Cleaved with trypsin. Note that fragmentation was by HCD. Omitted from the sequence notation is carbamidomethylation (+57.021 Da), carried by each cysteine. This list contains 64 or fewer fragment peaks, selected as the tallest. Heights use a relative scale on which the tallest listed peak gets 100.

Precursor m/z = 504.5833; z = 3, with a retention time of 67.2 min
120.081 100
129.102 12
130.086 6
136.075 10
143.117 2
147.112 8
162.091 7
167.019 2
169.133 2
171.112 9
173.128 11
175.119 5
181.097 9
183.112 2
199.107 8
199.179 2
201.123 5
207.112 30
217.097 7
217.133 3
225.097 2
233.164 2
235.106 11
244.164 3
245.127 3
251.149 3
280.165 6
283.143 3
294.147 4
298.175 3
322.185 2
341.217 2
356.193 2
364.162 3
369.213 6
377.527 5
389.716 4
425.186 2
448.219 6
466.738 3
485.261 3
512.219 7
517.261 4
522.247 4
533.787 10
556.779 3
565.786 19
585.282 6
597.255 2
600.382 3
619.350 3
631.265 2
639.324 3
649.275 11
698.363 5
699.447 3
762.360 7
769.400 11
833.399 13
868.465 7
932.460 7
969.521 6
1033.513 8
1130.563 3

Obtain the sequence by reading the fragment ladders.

The 3+ precursor ion, m/z 504.5833, has neutral mass 1510.728 Da.

y series (read from the C-terminus; start 19.018, water plus a proton):
y1 147.112: +128.094 = K
y2 294.147: +147.035 = M(+15.99)
y3 425.186: +131.039 = M
y4 512.219: +87.033 = S
y5 649.275: +137.056 = H
y6 762.360: +113.085 = L/I
y7 833.399: +71.039 = A
y8 932.460: +99.061 = V
y9 1033.513: +101.053 = T
y10 1130.563: +97.050 = P
What is left from the last y ion to MH+: 381.17 = an unread stretch

These singly charged ions give only part of the sequence: {381.17}PTVALHSMM[Oxidation]K. Each L may be isoleucine.

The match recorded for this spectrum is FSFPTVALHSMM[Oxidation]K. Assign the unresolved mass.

FSF accounts for the 381.17 gap (calc. 381.169).
The whole peptide comes to 1510.731 Da, against 1510.728 measured.

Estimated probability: 95%
Could also be: FSFPTVALHSM[Oxidation]MK - 5%
Fragment ions for the first candidate:
| m/z | ion |
|---|---|
| 120.08 | F immonium |
| 129.10 | y1-H2O |
| 130.09 | y1-NH3 |
| 143.12 | VA-CO internal |
| 147.11 | y1 |
| 171.11 | VA internal |
| 173.13 | TV-CO internal |
| 181.10 | PT-H2O internal |
| 183.11 | TV-H2O internal |
| 199.11 | PT internal |
| 201.12 | TV internal |
| 207.11 | a2 |
| 217.10 | b2-H2O |
| 217.13 | FP-CO internal |
| 225.10 | HS internal |
| 235.11 | b2 |
| 245.13 | FP internal |
| 251.15 | LH internal |
| 280.17 | PTV-H2O internal |
| 294.15 | y2 |
| 298.18 | PTV internal |
| 322.19 | ALH internal |
| 364.16 | b3-H2O |
| 369.21 | PTVA internal |
| 377.53 | y10+++ |
| 425.19 | y3 |
| 448.22 | y4-CH4SO |
| 466.74 | y8++ |
| 485.26 | y9-CH4SO++ |
| 512.22 | y4 |
| 517.26 | y9++ |
| 533.79 | y10-CH4SO++ |
| 556.78 | y10-H2O++ |
| 565.79 | y10++ |
| 585.28 | y5-CH4SO |
| 619.35 | PTVALH internal |
| 631.27 | y5-H2O |
| 639.32 | y11++ |
| 649.28 | y5 |
| 698.36 | y6-CH4SO |
| 762.36 | y6 |
| 769.40 | y7-CH4SO |
| 833.40 | y7 |
| 868.47 | y8-CH4SO |
| 932.46 | y8 |
| 969.52 | y9-CH4SO |
| 1033.51 | y9 |
| 1130.56 | y10 |